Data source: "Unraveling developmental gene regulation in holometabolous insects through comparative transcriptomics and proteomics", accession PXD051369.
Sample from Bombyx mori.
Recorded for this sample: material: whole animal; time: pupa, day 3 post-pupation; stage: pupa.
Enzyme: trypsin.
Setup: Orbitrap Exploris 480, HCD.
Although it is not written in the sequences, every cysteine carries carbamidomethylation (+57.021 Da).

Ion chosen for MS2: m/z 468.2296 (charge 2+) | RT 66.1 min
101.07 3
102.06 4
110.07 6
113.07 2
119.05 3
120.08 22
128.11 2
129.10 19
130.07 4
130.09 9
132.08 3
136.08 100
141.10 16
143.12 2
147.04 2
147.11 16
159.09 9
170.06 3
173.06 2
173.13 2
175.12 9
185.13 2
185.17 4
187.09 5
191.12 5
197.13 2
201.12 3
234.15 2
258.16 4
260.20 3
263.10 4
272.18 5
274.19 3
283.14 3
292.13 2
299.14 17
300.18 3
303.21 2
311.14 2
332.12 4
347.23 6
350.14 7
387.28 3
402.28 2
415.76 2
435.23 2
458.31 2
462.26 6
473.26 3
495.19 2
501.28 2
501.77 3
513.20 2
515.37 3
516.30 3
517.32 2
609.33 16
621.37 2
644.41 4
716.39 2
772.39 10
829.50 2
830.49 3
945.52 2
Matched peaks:
- y1, 147.11
- y2, 260.20
- y3, 347.23
- y4, 462.26
- y5, 609.33
- y6, 772.39
- y1-18, 129.10
- y1-17, 130.09
- a2, 299.14
- internal SI-28, 173.13
- internal SI, 201.12
- internal FD, 263.10
- internal YF-28, 283.14
- internal YF, 311.14
- internal FDS-18, 332.12
- internal FDS, 350.14
- internal YFDS, 513.20
- immonium F, 120.08
- immonium Y, 136.08
Best hit: YYFDSIK - 99%
PTMs: none | Elemental formula: C46H62N8O13 | Share of listed intensity explained: 63% | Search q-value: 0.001 | Protein: Bm44 (Bm44, Q75RW2) | Position in protein: 326-332 | Species: Bombyx mori | Neutral mass: 934.445 Da | Residues the ladder does not order: none